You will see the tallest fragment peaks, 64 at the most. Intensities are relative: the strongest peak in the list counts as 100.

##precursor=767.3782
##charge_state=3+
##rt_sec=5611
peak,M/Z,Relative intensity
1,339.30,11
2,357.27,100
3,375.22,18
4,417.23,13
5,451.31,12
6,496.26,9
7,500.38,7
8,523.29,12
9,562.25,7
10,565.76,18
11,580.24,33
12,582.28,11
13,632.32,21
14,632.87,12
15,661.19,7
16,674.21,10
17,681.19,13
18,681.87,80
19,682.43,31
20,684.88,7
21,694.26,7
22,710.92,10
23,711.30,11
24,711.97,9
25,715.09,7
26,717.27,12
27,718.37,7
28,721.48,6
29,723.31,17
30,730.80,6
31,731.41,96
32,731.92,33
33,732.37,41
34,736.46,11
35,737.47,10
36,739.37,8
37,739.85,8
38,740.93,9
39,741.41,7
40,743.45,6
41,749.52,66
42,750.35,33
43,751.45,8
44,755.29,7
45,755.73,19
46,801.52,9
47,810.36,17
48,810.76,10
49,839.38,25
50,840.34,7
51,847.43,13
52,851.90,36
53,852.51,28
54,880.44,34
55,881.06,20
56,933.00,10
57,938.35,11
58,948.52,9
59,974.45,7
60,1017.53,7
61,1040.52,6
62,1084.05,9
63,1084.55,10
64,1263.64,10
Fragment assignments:
mz,ion
523.29,y5
580.24,y6
681.19,y7
839.38,y9
938.35,y10
847.43,b5
948.52,b6
1263.64,b9
681.87,b10++
731.41,b11++
810.36,b13++
933.00,b16++
1040.52,b18++
1084.05,b19++
562.25,y6-H2O
1017.53,b7-H2O
801.52,b13-H2O++
851.90,b14-H2O++
880.44,b15-H2O++
974.45,b17-H2O++
840.34,y9 13C
Leading candidate: [TMTpro]-EGGLWTSLDVVASTGSTNSD
Estimated confidence: 90%
Other candidates: none in contention
Modified residues: a TMTpro tag on the N-terminus
Calculated monoisotopic mass: 2299.1140 Da
Error: -0.6 ppm
Intensity explained: 39%
Source protein: biotin--[biotin carboxyl-carrier protein] ligase (KY5_5063, A0A291QEE3)
Protein positions: 31-50
Taxon: Streptomyces formicae
Cleavage: one end was not made by the enzyme

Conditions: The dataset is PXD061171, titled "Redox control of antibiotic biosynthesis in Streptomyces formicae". The sample material stems from Streptomyces formicae. The sample: material: whole-cell biomass; medium: SFM agar; time: 5 days growth. The enzyme used for digestion was trypsin. The peptide ions were fragmented by CID; the mass spectrometer was Orbitrap Eclipse. Fragment masses are of low resolution, good to about 0.5 m/z.